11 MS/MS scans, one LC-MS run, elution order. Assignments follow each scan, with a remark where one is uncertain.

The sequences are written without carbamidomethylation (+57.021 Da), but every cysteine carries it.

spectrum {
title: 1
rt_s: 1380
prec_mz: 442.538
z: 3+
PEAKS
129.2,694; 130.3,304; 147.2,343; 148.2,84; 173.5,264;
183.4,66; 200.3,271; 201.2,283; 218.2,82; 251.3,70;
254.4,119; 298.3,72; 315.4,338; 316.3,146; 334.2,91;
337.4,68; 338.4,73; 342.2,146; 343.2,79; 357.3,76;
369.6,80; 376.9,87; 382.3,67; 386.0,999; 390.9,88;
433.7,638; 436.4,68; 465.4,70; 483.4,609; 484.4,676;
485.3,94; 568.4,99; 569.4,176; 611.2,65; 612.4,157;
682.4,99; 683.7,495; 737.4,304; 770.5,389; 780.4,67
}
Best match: GNSGGDGPAGPPGER with an M+1 precursor
Conf.: toss-up
Also possible: none close
Peak identities: 612.4: y6, 683.7: y7, 342.2: y7²⁺, 780.4: y8, 390.9: y8²⁺, 357.3: b9²⁺, 770.5: b10, 386.0: b10²⁺, 568.4: y13-H2O²⁺, 298.3: b4-H2O, 376.9: b10-H2O²⁺, 436.4: parent-H2O³⁺

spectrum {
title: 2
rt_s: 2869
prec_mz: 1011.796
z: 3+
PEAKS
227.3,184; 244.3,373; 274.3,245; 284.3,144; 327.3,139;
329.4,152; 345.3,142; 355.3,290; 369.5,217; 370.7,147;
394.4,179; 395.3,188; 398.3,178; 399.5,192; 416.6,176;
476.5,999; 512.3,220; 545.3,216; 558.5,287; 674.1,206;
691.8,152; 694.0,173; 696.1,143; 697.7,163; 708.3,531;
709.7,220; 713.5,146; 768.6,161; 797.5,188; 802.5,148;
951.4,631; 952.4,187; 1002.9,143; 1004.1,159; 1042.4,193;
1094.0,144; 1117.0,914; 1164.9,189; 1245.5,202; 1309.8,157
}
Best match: SEGAAEEQPEPAPAPEQEAAAPGPAAGGEAPK with a sodium ion in place of a proton (+21.982 Da); the site is not settled
Conf.: toss-up
Also possible: none close
Peak identities: 244.3: y2, 558.5: y6, 797.5: y9, 399.5: y9²⁺, 951.4: y11, 476.5: y11²⁺, 1164.9: y14, 1117.0: y24²⁺, 1245.5: y26²⁺, 1309.8: y27²⁺, 274.3: b3, 345.3: b4, 545.3: b6, 802.5: b8, 1042.4: b21²⁺, 227.3: y2-NH3, 713.5: y16-H2O²⁺, 327.3: b4-H2O, 398.3: b5-H2O, 952.4: y11 13C

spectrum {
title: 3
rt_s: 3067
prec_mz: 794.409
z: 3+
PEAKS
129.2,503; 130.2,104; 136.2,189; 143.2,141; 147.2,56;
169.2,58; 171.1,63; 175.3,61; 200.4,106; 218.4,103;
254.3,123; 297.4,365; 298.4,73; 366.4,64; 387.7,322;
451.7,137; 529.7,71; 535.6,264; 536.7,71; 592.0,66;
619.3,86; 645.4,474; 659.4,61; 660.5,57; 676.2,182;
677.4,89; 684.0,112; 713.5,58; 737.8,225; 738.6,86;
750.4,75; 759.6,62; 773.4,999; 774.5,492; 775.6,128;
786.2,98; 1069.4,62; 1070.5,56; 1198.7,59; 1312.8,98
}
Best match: GLYDGPVHEVMLPAKPGSGTQAR with an M+1 precursor
Conf.: very likely
Also possible: none close
Bonds covered: 8 of 22 | Source protein: Dihydropyrimidinase-related protein 4 (Dpysl4, O35098)
Peak identities: 175.3: y1, 619.3: y6, 676.2: y7, 773.4: y8, 387.7: y8²⁺, 451.7: y9²⁺, 1069.4: y11, 535.6: y11²⁺, 592.0: y12²⁺, 737.8: y21³⁺, 171.1: b2, 1198.7: b11, 659.4: y7-NH3, 143.2: a2, 136.2: imm(Y), 677.4: y7 13C, 774.5: y8 13C

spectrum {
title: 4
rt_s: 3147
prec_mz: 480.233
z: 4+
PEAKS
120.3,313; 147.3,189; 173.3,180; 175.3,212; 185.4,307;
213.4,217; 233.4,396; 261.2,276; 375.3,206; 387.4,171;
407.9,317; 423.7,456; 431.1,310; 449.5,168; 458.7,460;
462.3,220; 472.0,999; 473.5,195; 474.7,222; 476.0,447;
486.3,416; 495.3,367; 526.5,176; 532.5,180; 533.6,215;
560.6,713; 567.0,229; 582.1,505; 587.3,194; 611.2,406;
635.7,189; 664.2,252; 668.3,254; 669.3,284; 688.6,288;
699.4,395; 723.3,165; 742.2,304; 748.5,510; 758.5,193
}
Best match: SSM[Oxidation]LFDTMQHHLALNR with an M+1 precursor
Conf.: toss-up
Also possible: SSM[Oxidation]LFDTMQHHLALN[Deamidated]R (long shot); SSM[Oxidation]LFDTMQ[Deamidated]HHLALNR (long shot)
Source protein: Microtubule-associated protein 1B (Map1b, P14873)
Peak identities, taking the likeliest candidate: 473.5: y4, 723.3: y6, 560.6: y9²⁺, 611.2: y10²⁺, 407.9: y10³⁺, 668.3: y11²⁺, 742.2: y12²⁺, 582.1: b5, 758.5: b13²⁺, 669.3: a6, 175.3: y1 or b2, 120.3: imm(F)

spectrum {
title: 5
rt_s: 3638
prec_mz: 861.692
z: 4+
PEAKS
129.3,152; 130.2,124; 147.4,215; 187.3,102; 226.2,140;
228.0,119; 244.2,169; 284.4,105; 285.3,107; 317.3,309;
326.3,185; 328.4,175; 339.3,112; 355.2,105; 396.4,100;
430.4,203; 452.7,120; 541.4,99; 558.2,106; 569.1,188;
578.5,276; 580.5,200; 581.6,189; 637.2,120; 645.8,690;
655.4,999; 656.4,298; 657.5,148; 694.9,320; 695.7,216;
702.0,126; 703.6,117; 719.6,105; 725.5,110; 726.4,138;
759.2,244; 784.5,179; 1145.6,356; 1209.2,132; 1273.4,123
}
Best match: RKPPVPLDWAEVQSQGEANADQQNEPQLGLK with an M+1 precursor
Conf.: likely
Also possible: RKPPVPLDWAEVQSQGEAN[Deamidated]ADQQNEPQLGLK (long shot)
Peak identities, taking the likeliest candidate: 147.4: y1, 317.3: y3, 430.4: y4, 558.2: y5, 655.4: y6, 328.4: y6²⁺, 784.5: y7, 285.3: b2, 578.5: b5, 452.7: b8²⁺, 645.8: b11²⁺, 694.9: b12²⁺, 759.2: b13²⁺, 702.0: b19³⁺, 725.5: b20³⁺, 1209.2: b22²⁺, 1273.4: b23²⁺, 541.4: y5-NH3, 129.3: a1 or y1-H2O, 656.4: y6 13C

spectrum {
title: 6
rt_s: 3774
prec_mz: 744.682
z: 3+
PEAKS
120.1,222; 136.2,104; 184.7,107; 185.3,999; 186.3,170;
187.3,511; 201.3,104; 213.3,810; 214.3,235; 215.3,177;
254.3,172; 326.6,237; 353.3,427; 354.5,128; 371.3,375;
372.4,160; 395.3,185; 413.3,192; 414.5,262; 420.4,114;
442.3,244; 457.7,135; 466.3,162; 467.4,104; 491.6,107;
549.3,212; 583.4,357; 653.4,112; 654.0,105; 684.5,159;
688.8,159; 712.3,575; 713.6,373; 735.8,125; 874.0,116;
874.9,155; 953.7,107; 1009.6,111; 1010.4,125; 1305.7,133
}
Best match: TISASTQ[Deamidated]VQGGDFNLYENMR
Conf.: long shot
Also possible: TISASTQVQ[Deamidated]GGDFNLYENMR (long shot); TISASTQVQGGDFN[Deamidated]LYENMR (long shot); TISASTQVQGGDFNLYENMR with an M+1 precursor (long shot)
Peak identities, taking the likeliest candidate: 420.4: y3, 549.3: y4, 712.3: y5, 413.3: y6²⁺, 1009.6: y18²⁺, 395.3: b8²⁺, 713.6: y12-H2O²⁺, 442.3: b5-H2O, 187.3: a2, 120.1: imm(F), 136.2: imm(Y)

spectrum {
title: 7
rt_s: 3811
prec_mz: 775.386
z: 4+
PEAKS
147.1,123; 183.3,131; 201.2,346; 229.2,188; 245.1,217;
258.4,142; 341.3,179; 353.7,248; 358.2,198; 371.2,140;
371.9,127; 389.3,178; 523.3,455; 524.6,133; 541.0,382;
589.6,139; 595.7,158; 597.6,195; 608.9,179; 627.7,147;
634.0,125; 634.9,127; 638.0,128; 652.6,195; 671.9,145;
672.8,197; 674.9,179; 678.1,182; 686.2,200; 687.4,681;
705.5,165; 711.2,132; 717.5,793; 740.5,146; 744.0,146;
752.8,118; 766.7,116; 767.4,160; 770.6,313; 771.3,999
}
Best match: unidentified

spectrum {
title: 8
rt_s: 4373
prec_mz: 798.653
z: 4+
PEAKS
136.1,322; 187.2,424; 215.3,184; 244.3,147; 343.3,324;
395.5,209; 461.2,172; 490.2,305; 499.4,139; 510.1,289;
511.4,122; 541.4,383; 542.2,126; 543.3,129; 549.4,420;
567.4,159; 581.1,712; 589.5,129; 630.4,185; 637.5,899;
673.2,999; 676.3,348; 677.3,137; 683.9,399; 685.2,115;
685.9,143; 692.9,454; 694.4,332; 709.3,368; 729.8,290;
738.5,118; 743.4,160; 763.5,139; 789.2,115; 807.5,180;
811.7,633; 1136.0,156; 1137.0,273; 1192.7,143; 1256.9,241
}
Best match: HAVSDPSILDSLDLNEDER[Deamidated]EVLINNINR
Conf.: long shot
Also possible: HAVSDPSILDSLDLNEDEREVLINNINR with an M+1 precursor (long shot); HAVSDPSILDSLDLN[Deamidated]EDEREVLINNINR (long shot)
Peak identities, taking the likeliest candidate: 630.4: y5, 743.4: y6, 685.9: y11²⁺, 1137.0: y19²⁺, 510.1: b5, 694.4: b7, 807.5: b8, 461.2: b9²⁺, 499.4: y4-NH3, 589.5: b6-H2O, 676.3: b13²⁺ or b7-H2O

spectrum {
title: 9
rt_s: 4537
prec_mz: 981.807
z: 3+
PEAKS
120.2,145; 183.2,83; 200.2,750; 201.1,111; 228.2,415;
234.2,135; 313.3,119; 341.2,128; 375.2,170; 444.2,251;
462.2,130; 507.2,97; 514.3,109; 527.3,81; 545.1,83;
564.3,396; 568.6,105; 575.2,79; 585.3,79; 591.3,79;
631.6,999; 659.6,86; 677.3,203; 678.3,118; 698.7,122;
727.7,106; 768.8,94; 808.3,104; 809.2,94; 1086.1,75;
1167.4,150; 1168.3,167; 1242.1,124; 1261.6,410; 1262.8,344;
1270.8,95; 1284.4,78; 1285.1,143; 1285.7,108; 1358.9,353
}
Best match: NIFSFYLNRDPEGQPGGELMLGGTDSK with an M+1 precursor
Conf.: likely
Also possible: NIFSFYLNRDPEGQ[Deamidated]PGGELMLGGTDSK (long shot)
Peak identities, taking the likeliest candidate: 234.2: y2, 507.2: y5, 564.3: y6, 677.3: y7, 808.3: y8, 1261.6: y13, 631.6: y13²⁺, 1086.1: y21²⁺, 1167.4: y22²⁺, 1285.1: y24²⁺, 228.2: b2, 375.2: b3, 462.2: b4, 444.2: b4-H2O, 591.3: b5-H2O, 200.2: a2, 120.2: imm(F), 678.3: y7 13C, 1262.8: y13 13C

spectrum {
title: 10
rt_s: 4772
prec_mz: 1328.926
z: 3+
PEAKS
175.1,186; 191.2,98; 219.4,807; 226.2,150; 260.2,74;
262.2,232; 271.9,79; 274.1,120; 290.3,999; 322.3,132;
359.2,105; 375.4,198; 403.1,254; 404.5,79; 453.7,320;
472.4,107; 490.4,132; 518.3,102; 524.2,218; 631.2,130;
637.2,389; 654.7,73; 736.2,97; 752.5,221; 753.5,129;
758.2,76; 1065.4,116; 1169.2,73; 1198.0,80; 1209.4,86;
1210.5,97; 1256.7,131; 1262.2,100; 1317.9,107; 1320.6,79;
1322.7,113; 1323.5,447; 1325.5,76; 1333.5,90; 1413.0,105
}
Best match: M[Oxidation]AAISESNINLCGSHCGVSIGEDGPSQMALEDLAMFR with an M+1 precursor
Conf.: long shot
Also possible: M[Oxidation]AAISESNINLCGSHCGVSIGEDGPSQ[Deamidated]MALEDLAMFR (long shot); M[Oxidation]AAISESN[Deamidated]INLCGSHCGVSIGEDGPSQMALEDLAMFR (long shot); M[Oxidation]AAISESNIN[Deamidated]LCGSHCGVSIGEDGPSQMALEDLAMFR (long shot)
Peak identities, taking the likeliest candidate: 175.1: y1, 322.3: y2, 453.7: y3, 524.2: y4, 637.2: y5, 752.5: y6, 1065.4: y9, 1413.0: y26²⁺, 219.4: b2, 290.3: b3, 403.1: b4, 490.4: b5, 1320.6: b12, 1210.5: b23²⁺, 472.4: b5-H2O, 191.2: a2, 262.2: a3, 753.5: y6 13C

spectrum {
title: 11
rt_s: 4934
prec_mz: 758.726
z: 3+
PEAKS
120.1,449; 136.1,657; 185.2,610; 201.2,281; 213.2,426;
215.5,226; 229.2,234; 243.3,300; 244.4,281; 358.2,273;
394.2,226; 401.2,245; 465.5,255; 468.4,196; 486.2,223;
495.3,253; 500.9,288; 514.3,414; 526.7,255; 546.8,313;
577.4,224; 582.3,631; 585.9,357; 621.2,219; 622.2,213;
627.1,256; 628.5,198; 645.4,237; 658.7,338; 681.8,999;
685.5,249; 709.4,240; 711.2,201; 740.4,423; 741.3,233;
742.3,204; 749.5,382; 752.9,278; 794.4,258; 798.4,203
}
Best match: LVSSVQAIMASTAGYIVSTSCK with an M+1 precursor
Conf.: very likely
Also possible: none close
Bonds covered: 9 of 21 | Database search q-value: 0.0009 | Source protein: Ceramide synthase (Tlcd3b, Q7TNV1)
Peak identities: 394.2: y3, 495.3: y4, 582.3: y5, 794.4: y7, 213.2: b2, 486.2: b5, 685.5: b7, 798.4: b8, 658.7: b14²⁺, 740.4: b15²⁺, 628.5: y12-H2O²⁺, 468.4: b5-H2O, 585.9: b12-H2O²⁺, 185.2: a2, 136.1: imm(Y)

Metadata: The biological source of the sample is Mus musculus. Recorded for this sample: material: retina; genotype: RhoP23H/WT heterozygous; health: retinitis pigmentosa model (autosomal dominant). Enzyme used for proteolysis: trypsin. Instrument = Orbitrap Fusion Lumos; fragmentation = HCD. The fragment scans are low resolution (about ±0.5 m/z).